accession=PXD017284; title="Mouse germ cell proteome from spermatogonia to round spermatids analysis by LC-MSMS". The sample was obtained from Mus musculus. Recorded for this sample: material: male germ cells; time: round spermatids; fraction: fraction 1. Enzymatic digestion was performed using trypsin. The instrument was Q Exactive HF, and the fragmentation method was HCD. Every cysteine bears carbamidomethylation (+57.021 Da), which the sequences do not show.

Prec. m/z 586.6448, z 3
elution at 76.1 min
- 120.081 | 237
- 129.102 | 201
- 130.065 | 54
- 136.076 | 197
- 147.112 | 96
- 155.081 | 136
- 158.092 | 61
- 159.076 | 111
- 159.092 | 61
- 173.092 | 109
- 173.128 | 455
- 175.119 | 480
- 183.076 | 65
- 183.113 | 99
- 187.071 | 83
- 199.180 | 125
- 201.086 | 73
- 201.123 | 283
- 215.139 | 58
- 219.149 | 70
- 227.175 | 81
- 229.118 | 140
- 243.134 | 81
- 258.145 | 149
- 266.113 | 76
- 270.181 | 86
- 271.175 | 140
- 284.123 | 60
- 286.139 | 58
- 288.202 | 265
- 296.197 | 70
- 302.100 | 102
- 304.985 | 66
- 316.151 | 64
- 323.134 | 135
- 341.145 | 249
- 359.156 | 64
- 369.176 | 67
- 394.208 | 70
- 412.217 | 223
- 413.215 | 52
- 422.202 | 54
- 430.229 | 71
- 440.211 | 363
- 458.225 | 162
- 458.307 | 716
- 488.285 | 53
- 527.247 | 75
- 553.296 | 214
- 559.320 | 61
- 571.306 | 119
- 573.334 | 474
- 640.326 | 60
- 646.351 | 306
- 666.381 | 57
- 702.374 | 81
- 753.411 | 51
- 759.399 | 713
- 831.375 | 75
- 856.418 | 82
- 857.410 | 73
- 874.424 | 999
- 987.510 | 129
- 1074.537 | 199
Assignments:
y1	175.119
y2	288.202
y4	458.307
y5	573.334
y6	702.374
y7	759.399
y8	874.424
y9	987.510
y10	1074.537
b2	201.086
b4	359.156
b5	458.225
b6	571.306
y1-NH3	158.092
y2-NH3	271.175
y8-H2O	856.418
b2-H2O	183.076
b3-H2O	284.123
b4-H2O	341.145
b5-H2O	440.211
b6-H2O	553.296
b7-H2O	666.381
b8-H2O	753.411
a2	173.092
a5	430.229
int. TG	159.076
int. LS-CO	173.128
int. LS-H2O	183.113
int. GE	187.071
int. LL-CO	199.180
int. LS	201.123
int. LL	227.175
int. ID	229.118
int. TGV	258.145
int. GVL	270.181
int. IDG	286.139
int. DGE	302.100
int. SID	316.151
Putative IDs:
1) EATGVLLSIDGEDGIIR: confident
PTMs: none | Chemical formula: C75H128N20O28 | Calculated monoisotopic mass: 1756.9207 Da | Error: -4.6 ppm | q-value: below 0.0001 | Neutral mass: 1756.913 Da | Order taken from the database: E1-A2, T3-G4, G14-I15